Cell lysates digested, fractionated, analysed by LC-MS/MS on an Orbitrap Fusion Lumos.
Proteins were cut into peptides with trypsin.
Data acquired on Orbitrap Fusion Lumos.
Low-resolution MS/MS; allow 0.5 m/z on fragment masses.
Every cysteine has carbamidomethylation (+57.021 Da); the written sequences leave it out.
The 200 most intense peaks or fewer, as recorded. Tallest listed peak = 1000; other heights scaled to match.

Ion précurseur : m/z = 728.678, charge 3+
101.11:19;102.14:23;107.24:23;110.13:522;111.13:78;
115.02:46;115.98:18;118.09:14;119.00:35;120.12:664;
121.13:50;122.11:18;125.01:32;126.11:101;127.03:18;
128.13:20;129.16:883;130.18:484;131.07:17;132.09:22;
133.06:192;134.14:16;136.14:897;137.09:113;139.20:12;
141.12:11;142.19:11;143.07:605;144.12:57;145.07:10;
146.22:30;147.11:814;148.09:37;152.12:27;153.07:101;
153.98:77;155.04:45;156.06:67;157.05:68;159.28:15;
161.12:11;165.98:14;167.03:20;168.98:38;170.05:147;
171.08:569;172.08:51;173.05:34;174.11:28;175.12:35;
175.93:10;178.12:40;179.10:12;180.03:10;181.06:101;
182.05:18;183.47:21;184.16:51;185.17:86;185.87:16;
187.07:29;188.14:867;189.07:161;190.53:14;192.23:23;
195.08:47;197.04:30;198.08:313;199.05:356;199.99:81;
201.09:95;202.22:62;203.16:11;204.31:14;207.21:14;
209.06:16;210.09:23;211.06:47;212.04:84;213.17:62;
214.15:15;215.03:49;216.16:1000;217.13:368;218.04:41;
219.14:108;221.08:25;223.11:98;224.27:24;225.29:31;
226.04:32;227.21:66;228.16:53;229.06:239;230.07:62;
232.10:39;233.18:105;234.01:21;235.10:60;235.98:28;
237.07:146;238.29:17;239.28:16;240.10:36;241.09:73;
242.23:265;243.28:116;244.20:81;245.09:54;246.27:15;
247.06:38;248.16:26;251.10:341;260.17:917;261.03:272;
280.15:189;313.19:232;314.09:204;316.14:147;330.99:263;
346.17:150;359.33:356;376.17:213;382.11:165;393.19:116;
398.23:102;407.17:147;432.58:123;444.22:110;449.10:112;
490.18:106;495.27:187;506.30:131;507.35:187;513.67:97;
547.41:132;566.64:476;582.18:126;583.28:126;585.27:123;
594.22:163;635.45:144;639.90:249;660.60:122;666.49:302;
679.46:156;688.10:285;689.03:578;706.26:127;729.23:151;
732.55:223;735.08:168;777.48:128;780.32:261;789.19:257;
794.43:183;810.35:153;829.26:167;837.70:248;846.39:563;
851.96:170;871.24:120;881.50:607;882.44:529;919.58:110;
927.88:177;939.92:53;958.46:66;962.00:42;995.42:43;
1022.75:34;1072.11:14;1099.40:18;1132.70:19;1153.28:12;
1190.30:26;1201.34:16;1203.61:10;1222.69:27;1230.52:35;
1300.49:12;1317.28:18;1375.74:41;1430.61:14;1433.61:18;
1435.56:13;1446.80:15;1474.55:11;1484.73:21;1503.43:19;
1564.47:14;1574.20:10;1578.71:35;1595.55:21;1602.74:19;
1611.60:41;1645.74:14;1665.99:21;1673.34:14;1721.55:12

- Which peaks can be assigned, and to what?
  147.11 -> y1 +K, 260.17 -> y2 +L, 359.33 -> y3 +V, 506.30 -> y4 +F, 666.49 -> y5 +C, 794.43 -> y6 +Q, 881.50 -> y7 +S, 566.64 -> y9 2+ +HI, 639.90 -> y10 2+ +F, 1375.74 -> y11 +P, 789.19 -> y13 2+ +NS, 846.39 -> y14 2+ +N, 927.88 -> y15 2+ +Y, 216.16 -> b2 +NT, 129.16 -> y1-H2O, 242.23 -> y2-H2O, 777.48 -> y6-NH3, 679.46 -> y11-H2O 2+, 198.08 -> b2-H2O, 313.19 -> b3-H2O, 188.14 -> a2, 110.13 -> imm H, 120.12 -> imm F, 136.14 -> imm Y

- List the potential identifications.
  NTDYNNSPFHISQCFVLK
Match probability: 99%

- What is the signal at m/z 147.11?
  The peak at m/z 147.11 is assigned to y1, which represents the last residue (K), charge 1+.

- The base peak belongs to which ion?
  m/z 216.16 is labelled b2, which refers to the first 2 residues (NT), charge 1+.

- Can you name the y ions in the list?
  y1, y2, y3, y4, y5, y6, y7, y9, y10, y11, y13, y14 and y15.

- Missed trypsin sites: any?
  No missed sites.